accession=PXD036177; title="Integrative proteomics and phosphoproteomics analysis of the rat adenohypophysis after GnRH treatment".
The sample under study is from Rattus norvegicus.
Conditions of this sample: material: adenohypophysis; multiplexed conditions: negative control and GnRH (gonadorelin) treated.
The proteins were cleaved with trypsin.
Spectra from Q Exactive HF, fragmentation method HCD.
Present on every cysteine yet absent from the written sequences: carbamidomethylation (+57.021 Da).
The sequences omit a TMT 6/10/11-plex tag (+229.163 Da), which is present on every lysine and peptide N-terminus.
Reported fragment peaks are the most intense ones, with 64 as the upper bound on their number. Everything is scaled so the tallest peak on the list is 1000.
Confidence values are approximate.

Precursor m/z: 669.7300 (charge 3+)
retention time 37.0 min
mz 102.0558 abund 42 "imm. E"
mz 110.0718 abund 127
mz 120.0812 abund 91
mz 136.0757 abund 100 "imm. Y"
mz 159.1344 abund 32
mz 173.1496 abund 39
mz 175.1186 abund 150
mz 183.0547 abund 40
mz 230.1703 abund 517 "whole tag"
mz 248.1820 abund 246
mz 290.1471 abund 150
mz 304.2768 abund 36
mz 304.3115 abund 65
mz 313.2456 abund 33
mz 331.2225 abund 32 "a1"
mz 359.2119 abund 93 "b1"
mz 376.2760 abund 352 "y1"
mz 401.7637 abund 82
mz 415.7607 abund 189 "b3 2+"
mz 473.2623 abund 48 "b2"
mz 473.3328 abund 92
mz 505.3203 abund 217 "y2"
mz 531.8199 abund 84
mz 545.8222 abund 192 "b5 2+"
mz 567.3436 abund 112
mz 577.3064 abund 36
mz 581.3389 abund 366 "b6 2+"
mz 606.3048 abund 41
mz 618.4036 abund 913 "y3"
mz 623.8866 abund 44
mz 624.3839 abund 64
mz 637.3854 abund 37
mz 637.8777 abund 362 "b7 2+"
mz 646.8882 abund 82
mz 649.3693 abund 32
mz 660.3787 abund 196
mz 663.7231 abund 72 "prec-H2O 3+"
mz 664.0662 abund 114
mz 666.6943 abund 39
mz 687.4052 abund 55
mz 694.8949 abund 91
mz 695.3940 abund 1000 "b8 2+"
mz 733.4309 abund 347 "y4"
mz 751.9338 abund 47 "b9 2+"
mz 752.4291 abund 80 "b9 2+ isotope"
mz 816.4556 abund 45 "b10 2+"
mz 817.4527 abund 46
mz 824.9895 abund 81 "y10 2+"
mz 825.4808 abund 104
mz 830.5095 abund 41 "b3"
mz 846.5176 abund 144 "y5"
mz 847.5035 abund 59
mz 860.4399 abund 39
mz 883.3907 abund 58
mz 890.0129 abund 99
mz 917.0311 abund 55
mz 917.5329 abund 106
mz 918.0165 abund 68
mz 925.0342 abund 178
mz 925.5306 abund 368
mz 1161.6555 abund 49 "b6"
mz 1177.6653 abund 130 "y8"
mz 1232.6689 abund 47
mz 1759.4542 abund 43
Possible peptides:
1. ENKPYALN[Deamidated]LEK (99%)
Modifications: deamidation on N8; Formula: C83[13C]12H154N17[15N]3O26; Matched intensity: 61%; Bonds covered: 9 of 10; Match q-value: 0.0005; Precursor neutral mass: 2006.168 Da; Order taken from the database: P4-Y5